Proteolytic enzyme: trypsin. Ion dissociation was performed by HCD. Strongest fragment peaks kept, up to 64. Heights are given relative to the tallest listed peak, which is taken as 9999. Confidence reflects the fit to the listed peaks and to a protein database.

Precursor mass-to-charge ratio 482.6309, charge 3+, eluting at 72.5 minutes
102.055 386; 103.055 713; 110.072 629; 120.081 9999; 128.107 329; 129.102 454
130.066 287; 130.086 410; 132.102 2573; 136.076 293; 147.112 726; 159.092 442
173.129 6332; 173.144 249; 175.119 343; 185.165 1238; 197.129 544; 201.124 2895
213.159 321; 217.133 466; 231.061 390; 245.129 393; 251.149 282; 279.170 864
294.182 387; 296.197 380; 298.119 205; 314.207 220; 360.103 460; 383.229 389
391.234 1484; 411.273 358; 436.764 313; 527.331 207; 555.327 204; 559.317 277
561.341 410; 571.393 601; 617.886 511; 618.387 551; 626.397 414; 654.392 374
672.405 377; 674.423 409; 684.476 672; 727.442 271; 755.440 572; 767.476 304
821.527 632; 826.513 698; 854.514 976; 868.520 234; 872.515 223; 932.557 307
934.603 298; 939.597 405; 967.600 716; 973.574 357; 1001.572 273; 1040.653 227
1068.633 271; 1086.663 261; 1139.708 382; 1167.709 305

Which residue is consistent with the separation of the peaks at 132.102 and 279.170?
gap=147.068; residue=phenylalanine (F); residue mass=147.068

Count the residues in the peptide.
13 residues long.

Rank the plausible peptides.
- SIISLTTRPVVFL, 99%

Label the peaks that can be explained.
120.081 (Imm-F), 173.129 (a2), 201.124 (b2), 132.102 (y1), 854.514 (b8-H2O), 279.170 (y2), 197.129 (PV internal), 383.229 (b4-H2O), 1139.708 (a11), 296.197 (b3-H2O), 436.764 (b8^2+), 932.557 (y8), 1167.709 (b11), 1068.633 (b10), 872.515 (b8), 314.207 (b3)